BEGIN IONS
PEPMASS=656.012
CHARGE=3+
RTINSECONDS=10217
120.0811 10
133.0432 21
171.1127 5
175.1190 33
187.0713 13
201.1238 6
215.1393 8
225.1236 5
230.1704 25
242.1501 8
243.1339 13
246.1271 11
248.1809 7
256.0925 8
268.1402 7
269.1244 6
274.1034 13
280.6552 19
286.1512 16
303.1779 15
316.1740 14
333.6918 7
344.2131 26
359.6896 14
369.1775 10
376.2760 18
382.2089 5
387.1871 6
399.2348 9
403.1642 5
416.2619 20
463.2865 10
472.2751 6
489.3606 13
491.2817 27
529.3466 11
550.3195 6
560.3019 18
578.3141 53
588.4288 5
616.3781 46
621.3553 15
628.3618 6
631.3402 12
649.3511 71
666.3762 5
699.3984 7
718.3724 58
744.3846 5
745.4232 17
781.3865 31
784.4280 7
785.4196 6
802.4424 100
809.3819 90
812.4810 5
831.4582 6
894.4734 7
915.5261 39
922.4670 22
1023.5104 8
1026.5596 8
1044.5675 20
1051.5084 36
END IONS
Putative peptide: (+229.16)-NFSAC(+57.02)LELGESLLQR
Confidence: very high, 99%
Modified residues: a TMT 6/10/11-plex tag on the N-terminus and carbamidomethylation on C5
Elemental formula: C82[13C]4H141N22[15N]O27S
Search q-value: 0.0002
From protein: Spectrin beta chain, erythrocytic (SPTB, P11277)
Location: 1958-1972
Measured neutral mass: 1965.014 Da
Peaks accounted for:
ion	m/z
y1 +R	175.12
y2 +Q	303.18
y3 +L	416.26
y4 +L	529.35
y5 +S	616.38
y6 +E	745.42
y7 +G	802.44
y8 +L	915.53
y9 +E	1044.57
b1 +(+229.16)-N	344.21
b2 +F	491.28
b3 +S	578.31
b4 +A	649.35
b5 +C(+57.02)	809.38
b6 +L	922.47
b7 +E	1051.51
y2-NH3	286.15
y3-NH3	399.23
y7-H2O	784.43
y7-NH3	785.42
y9-H2O	1026.56
b3-H2O	560.30
b4-H2O	631.34
a2	463.29
a3	550.32
a4	621.36
a5	781.39
a6	894.47
a7	1023.51
int. LG	171.11
int. GE	187.07
int. SL	201.12
int. LE-CO	215.14
int. LE-H2O	225.12
int. LQ	242.15
int. LE	243.13
int. GES-H2O	256.09
int. GES	274.10
int. LGES	387.19
int. C(+57.02)LE	403.16
imm(F)	120.08
imm(C(cam))	133.04
tag ion	230.17

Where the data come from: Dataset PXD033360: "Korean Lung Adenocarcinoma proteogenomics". The sample was sourced from Homo sapiens. Experimental condition: material: lung tissue; clinical group: never-smoker lung adenocarcinoma without EGFR or ALK alteration; extract: tryptic peptides, high-pH reversed-phase fraction, global proteome; fraction: 24. The peptides result from digestion with trypsin. Recorded with HCD fragmentation (instrument: Q Exactive).